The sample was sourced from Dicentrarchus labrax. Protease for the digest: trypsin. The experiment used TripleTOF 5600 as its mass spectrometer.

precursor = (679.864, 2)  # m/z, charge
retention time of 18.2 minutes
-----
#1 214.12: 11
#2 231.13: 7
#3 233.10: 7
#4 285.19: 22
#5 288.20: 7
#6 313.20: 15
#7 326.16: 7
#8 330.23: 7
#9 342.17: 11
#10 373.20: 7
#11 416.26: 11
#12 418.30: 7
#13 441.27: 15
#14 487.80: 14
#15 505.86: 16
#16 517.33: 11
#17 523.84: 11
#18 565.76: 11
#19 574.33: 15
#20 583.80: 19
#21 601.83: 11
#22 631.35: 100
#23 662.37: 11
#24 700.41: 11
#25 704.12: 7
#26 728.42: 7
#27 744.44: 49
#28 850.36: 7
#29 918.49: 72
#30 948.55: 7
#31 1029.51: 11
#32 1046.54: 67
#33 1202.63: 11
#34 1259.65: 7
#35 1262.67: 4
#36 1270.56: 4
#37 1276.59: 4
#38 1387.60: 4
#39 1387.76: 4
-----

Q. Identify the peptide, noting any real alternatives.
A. VGGVQC(pam)LGGTGALR
Assignment confidence: 99%

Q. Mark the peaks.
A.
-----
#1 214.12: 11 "b3"
#2 231.13: 7 "n/a"
#3 233.10: 7 "n/a"
#4 285.19: 22 "n/a"
#5 288.20: 7 "y2"
#6 313.20: 15 "n/a"
#7 326.16: 7 "n/a"
#8 330.23: 7 "n/a"
#9 342.17: 11 "n/a"
#10 373.20: 7 "n/a"
#11 416.26: 11 "y4"
#12 418.30: 7 "n/a"
#13 441.27: 15 "n/a"
#14 487.80: 14 "n/a"
#15 505.86: 16 "n/a"
#16 517.33: 11 "n/a"
#17 523.84: 11 "n/a"
#18 565.76: 11 "n/a"
#19 574.33: 15 "y6"
#20 583.80: 19 "n/a"
#21 601.83: 11 "y12(2+)"
#22 631.35: 100 "y7"
#23 662.37: 11 "n/a"
#24 700.41: 11 "n/a"
#25 704.12: 7 "n/a"
#26 728.42: 7 "n/a"
#27 744.44: 49 "y8"
#28 850.36: 7 "n/a"
#29 918.49: 72 "y9"
#30 948.55: 7 "n/a"
#31 1029.51: 11 "y10-NH3"
#32 1046.54: 67 "y10"
#33 1202.63: 11 "y12"
#34 1259.65: 7 "y13"
#35 1262.67: 4 "n/a"
#36 1270.56: 4 "n/a"
#37 1276.59: 4 "n/a"
#38 1387.60: 4 "n/a"
#39 1387.76: 4 "n/a"
-----

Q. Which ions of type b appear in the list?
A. b3.

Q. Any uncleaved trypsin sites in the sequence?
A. Zero missed sites.

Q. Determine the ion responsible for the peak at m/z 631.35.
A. It is y7 at m/z 631.35: the last 7 residues (GGTGALR), charge 1+.

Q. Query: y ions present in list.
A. y2, y4, y6, y7, y8, y9, y10, y12 and y13.